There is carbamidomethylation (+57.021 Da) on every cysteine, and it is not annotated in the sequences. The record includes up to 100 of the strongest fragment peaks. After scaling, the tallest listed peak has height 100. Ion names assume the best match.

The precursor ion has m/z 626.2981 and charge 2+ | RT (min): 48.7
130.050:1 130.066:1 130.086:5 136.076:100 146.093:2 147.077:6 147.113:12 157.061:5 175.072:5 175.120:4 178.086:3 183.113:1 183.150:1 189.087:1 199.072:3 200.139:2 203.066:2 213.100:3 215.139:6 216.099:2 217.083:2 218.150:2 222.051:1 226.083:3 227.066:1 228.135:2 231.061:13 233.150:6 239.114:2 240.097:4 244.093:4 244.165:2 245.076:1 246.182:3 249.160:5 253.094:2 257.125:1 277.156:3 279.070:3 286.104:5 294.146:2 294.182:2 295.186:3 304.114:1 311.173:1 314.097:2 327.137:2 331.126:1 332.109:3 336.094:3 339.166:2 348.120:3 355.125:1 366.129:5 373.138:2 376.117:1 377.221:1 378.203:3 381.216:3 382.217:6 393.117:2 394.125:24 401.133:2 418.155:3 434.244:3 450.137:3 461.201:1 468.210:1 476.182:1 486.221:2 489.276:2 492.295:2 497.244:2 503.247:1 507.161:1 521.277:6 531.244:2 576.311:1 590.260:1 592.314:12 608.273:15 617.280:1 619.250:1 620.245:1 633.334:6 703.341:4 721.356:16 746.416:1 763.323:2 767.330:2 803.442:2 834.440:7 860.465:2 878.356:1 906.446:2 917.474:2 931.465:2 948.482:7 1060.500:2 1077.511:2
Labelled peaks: 147.113: y1 +K | 246.182: y2 +V | 377.221: y3 +M | 434.244: y4 +G | 521.277: y5 +S | 592.314: y6 +A | 721.356: y7 +E | 834.440: y8 +L | 948.482: y9 +N | 175.072: b2 +SS | 304.114: b3 +E | 418.155: b4 +N | 531.244: b5 +L | 130.086: y1-NH3 | 703.341: y7-H2O | 931.465: y9-NH3 | 1060.500: y10-NH3 | 157.061: b2-H2O | 286.104: b3-H2O | 401.133: b4-NH3 | 147.077: a2 | 503.247: a5 | 216.099: ASG internal | 331.126: SEN internal | 486.221: ENLE internal
Best hit: SSENLEASGMVK
Certainty: 0.99
Other possibilities: none found
Theoretical neutral mass: 1250.5813 Da
Mass error: +0.3 ppm
Share of listed intensity explained: 27%
Cleavages seen: 10 of 11
Protein: Gem-associated protein 5 (A0A8R2DLY2)
Protein's organism: Bombyx mori
Measured neutral mass: 1250.582 Da
Stretches of unproven order: none

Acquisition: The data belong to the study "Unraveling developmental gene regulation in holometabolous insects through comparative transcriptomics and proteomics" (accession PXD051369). The sample was sourced from Bombyx mori. Sample details: material: whole animal; time: egg, freshly laid (white); stage: egg. The digestion used trypsin. Instrument: Orbitrap Exploris 480; fragmentation: HCD.